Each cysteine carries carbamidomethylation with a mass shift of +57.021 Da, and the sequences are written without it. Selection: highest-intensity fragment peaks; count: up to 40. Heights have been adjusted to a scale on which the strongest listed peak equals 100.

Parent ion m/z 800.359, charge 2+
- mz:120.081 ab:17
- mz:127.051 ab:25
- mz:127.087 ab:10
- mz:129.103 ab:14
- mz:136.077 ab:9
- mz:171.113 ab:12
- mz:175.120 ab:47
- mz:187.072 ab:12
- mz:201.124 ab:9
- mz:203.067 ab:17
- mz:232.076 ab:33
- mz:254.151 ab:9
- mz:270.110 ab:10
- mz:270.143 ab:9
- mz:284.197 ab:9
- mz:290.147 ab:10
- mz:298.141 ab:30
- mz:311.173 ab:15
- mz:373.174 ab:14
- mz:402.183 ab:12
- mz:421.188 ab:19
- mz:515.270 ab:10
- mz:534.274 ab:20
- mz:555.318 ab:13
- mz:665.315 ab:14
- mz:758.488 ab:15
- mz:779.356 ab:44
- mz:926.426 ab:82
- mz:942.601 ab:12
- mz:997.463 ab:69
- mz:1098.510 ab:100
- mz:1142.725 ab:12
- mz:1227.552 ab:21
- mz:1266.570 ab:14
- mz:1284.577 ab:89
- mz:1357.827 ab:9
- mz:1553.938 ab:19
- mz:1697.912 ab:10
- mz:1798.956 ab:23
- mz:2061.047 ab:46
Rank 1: DSLGETAFNMLMDR
Certainty: 0.99
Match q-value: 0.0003 | Species: Enterobacter cloacae | Measured neutral mass: 1598.703 Da
Ions assigned: 120.081 is immonium F | 171.113 is int. LG | 175.120 is y_1 | 187.072 is int. GE | 201.124 is int. SL | 203.067 is b_2 | 290.147 is y_2 | 298.141 is b_3-H2O | 373.174 is b_4 | 421.188 is y_3 | 534.274 is y_4 | 665.315 is y_5 | 779.356 is y_6 | 926.426 is y_7 | 997.463 is y_8 | 1098.510 is y_9 | 1227.552 is y_10 | 1266.570 is y_11-H2O | 1284.577 is y_11

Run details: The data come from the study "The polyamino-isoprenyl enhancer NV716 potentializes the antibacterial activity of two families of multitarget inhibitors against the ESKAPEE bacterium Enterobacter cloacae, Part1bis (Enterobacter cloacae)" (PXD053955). The biological source of the sample is Enterobacter cloacae. Conditions of this sample: strain: ATCC 23355; material: cell lysate; extract: streptavidin enrichment of click-labelled proteins. Proteolysis was carried out with trypsin. The instrument was Q Exactive Plus. Note that fragments of known charge are reported as if singly charged.